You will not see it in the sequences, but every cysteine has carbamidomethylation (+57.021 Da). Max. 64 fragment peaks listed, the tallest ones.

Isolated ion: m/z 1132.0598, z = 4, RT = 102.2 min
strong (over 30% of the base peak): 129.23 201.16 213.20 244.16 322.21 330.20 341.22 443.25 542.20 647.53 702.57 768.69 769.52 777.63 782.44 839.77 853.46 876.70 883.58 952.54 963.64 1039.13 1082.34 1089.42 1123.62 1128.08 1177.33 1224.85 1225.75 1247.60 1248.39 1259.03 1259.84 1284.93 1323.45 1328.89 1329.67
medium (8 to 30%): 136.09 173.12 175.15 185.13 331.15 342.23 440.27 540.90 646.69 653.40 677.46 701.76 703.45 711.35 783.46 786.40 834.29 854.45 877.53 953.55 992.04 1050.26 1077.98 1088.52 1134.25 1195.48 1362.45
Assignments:
m/z 175.15: y1 +R
m/z 711.35: y12 2+
m/z 1224.85: y21 2+
m/z 173.12: b2 +GD
m/z 1177.33: b31 3+
m/z 646.69: y11 2+ or y5
m/z 136.09: Imm-Y
Possible identities:
* GDYYDQSGALRDMLQNHLLQVLCLVAMEPPTHVNRESVR (uncertain, 60%)
* none of these (uncertain, 40%)
Neutral mass: 4524.210 Da

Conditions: Species of origin: Mycolicibacterium smegmatis. Conditions of this sample: material: whole cells; medium: Middlebrook 7H9; time: mid-exponential phase (OD600 0.8); genotype: wild type. The digestion used trypsin. Source instrument: Orbitrap Fusion. Low-resolution MS/MS; allow 0.5 m/z on fragment masses.